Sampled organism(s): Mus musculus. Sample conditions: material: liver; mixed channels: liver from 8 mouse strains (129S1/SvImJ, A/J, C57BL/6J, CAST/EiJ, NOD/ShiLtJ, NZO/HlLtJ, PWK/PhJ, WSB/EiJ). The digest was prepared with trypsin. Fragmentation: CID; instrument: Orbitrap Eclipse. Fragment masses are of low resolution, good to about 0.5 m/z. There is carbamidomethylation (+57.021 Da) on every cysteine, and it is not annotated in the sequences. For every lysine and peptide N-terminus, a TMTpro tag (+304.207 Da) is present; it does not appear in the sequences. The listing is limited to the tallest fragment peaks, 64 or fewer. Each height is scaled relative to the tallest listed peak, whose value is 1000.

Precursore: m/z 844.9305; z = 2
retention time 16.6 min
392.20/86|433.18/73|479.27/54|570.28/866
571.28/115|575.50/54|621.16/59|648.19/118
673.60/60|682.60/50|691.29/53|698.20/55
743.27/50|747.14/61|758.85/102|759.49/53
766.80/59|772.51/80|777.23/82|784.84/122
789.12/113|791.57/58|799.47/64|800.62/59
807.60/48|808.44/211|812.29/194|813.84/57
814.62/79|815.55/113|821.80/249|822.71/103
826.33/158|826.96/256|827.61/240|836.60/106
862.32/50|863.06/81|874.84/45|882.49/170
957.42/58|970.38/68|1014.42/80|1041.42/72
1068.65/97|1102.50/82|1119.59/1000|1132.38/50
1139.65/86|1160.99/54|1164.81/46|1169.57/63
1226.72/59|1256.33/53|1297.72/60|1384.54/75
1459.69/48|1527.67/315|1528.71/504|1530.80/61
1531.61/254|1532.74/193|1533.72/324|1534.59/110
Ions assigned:
- b1, 392.20
- b2, 479.27
- y13++, 570.28
- y8, 648.19
- b6, 807.60
- y10, 882.49
- b7, 970.38
- b8, 1041.42
- y12, 1068.65
- y13, 1139.65
- b10, 1169.57
- b11, 1226.72
- y15, 1297.72
Suggested sequence: SSAASVYAGAGGSGSR
Conf.: 99%
Modified residues: only the fixed ones
Chemical formula: C63[13C]7H114N20[15N]2O26
Calculated monoisotopic mass: 1687.8450 Da
Precursor mass error: +0.8 ppm
Share of listed intensity explained: 22%
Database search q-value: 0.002
Taxon: Mus musculus
Observed mass: 1687.846 Da
Termini: one end was not made by the enzyme
Residues whose order the peaks leave open: S5-V6, G9-A10, G12-R16